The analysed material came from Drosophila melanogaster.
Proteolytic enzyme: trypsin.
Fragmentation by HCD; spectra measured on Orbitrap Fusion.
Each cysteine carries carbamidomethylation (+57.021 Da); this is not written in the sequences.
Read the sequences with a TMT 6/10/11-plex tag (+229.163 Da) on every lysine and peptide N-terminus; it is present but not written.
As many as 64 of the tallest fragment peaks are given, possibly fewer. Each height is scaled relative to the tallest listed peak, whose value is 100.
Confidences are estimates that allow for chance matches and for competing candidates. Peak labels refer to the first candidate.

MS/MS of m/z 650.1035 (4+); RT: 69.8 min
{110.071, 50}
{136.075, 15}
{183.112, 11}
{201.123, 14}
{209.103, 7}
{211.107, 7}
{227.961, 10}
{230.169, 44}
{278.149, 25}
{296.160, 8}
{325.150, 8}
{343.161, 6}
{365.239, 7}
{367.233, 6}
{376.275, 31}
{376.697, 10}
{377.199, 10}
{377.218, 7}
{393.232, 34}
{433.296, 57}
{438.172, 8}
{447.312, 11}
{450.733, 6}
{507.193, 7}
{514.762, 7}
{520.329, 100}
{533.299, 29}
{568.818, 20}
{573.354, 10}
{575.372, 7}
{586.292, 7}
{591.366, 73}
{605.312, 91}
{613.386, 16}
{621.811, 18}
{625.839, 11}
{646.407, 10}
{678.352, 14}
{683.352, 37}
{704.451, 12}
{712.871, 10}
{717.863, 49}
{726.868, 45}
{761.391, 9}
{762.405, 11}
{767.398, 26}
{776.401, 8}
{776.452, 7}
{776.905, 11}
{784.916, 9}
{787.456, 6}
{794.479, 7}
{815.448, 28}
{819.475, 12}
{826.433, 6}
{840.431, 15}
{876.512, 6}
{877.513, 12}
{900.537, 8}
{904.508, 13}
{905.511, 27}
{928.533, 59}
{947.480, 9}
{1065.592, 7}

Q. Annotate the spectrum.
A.
376.275: y1+ +K
433.296: y2+ +G
520.329: y3+ +S
591.366: y4+ +A
704.451: y5+ +I
819.475: y6+ +D
393.232: b1+ +Y
605.312: b3+ +PD
815.448: b5+ +PL
928.533: b6+ +I
1065.592: b7+ +H
533.299: b7++
568.818: b8++ +A
625.839: b9++ +N
683.352: b10++ +D
726.868: b11++ +S
776.401: b12++ +V
840.431: b13++ +Q
947.480: b15++ +VD
573.354: y4-H2O+
900.537: y7-H2O+
826.433: y14-H2O++
717.863: b11-H2O++
767.398: b12-H2O++
365.239: a1+
787.456: a5+
209.103: internal HA
343.161: internal QVD
438.172: internal HAND
110.071: H immonium
136.075: Y immonium
230.169: cleaved tag
776.905: b12++ isotope

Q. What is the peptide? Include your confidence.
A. YPDPLIHANDSVQVDIASGK - 99%

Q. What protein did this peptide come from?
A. Small ribosomal subunit protein eS4 (RpS4, P41042), residues 149 to 168.

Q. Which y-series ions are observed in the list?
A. y1, y2, y3, y4, y5 and y6.